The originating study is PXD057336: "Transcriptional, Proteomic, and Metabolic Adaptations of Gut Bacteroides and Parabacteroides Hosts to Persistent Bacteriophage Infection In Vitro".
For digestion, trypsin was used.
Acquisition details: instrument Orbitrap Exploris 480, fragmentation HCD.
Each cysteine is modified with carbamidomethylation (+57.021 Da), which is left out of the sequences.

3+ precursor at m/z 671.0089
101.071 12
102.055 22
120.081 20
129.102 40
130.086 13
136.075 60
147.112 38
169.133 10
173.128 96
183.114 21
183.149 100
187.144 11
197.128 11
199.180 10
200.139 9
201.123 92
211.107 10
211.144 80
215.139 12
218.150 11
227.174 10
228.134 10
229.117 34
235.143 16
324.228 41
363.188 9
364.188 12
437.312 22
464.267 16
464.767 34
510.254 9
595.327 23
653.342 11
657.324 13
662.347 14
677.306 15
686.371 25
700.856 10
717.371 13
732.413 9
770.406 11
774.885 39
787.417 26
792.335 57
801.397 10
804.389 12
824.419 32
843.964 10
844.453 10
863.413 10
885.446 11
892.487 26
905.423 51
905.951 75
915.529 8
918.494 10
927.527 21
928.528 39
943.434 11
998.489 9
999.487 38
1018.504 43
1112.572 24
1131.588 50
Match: SIYVDANRVDEFAELAAK
Probability correct: 0.90
Elemental formula: C89H139N23O30
Intensity explained: 36%
Backbone bonds with an ion: 6 of 17
Observed mass: 2010.005 Da
Peak assignments:
102.055	imm E
120.081	imm F
129.102	y1-H2O
130.086	y1-NH3
136.075	imm Y
147.112	y1
173.128	a2
183.114	b2-H2O
200.139	y2-H2O
201.123	b2
218.150	y2
364.188	b3
717.371	y13^2
774.885	y14^2
824.419	y15^2
905.951	y16^2
Likely also present: EVINNLFFSEK (2+), giving b2 229.117, y3 363.188, y4 510.254, y5 657.324, y6 770.406, y8 998.489